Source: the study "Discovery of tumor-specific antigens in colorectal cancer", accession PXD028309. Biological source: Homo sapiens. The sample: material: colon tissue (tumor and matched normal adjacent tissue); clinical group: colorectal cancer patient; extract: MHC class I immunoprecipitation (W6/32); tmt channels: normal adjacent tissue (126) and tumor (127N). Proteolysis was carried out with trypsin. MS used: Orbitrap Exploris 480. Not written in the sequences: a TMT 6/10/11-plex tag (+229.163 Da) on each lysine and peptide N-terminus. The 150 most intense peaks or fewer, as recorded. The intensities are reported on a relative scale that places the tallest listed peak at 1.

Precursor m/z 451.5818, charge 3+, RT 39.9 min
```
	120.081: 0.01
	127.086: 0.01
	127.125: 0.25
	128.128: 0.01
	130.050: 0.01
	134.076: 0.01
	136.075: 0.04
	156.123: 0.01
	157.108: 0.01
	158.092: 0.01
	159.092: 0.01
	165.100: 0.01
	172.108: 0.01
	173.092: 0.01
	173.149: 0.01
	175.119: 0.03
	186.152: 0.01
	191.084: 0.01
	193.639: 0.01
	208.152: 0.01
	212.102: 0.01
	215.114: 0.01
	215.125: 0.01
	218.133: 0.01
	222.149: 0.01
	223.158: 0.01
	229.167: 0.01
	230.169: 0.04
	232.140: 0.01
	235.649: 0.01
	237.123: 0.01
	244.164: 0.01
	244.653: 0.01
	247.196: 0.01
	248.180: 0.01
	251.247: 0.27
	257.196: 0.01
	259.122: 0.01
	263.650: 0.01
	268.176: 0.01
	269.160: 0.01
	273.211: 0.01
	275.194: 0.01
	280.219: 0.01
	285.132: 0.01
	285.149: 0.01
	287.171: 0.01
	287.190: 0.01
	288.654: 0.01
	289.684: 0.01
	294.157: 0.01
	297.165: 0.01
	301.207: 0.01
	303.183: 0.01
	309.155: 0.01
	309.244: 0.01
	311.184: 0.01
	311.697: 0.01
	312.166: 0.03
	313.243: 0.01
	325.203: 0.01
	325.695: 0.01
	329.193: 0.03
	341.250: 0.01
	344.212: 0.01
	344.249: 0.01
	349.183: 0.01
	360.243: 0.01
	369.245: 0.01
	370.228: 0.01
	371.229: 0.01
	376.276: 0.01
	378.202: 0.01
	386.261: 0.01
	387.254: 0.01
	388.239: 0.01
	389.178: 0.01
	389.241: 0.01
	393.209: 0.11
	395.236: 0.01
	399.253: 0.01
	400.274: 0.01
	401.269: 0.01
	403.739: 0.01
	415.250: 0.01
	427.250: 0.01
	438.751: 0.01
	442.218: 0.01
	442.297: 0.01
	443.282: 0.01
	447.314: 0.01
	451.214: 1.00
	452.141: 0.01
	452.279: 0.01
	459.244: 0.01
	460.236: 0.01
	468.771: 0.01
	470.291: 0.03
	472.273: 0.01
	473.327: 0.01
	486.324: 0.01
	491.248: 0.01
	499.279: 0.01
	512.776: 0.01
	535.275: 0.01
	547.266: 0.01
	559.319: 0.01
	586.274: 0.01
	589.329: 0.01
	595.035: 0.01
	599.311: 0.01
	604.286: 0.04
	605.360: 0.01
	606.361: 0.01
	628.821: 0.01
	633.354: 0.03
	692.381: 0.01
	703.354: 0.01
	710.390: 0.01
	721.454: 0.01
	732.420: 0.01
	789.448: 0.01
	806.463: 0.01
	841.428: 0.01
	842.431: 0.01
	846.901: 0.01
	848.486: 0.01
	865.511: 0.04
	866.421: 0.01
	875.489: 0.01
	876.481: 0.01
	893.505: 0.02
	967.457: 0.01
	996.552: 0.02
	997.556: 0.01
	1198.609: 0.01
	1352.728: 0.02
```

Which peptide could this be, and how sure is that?
RTYVGSMPGR
Confidence in the match: high
Competing matches: none found

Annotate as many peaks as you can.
[(127.13, "tag reporter"), (230.17, "intact tag"), (136.08, "imm(Y)"), (604.29, "y6"), (865.51, "a6"), (312.17, "y3-NH3"), (175.12, "y1"), (470.29, "b2-NH3"), (329.19, "y3"), (633.35, "b3-NH3"), (893.51, "b6"), (1352.73, "precursor"), (703.35, "y7"), (875.49, "b6-H2O"), (158.09, "y1-NH3"), (547.27, "y5"), (403.74, "b5(2+)"), (460.24, "y4"), (244.16, "b2(2+)"), (128.13, "tag reporter"), (789.45, "b5-NH3"), (193.64, "b1(2+)"), (215.11, "y2-NH3"), (967.46, "y9"), (232.14, "y2"), (876.48, "b6-NH3"), (165.10, "y3(2+)"), (157.11, "y1-H2O"), (806.46, "b5"), (325.70, "b3(2+)"), (866.42, "y8"), (732.42, "b4-NH3"), (586.27, "y6-H2O"), (512.78, "b7(2+)"), (311.18, "y3-H2O"), (235.65, "b2-NH3(2+)")]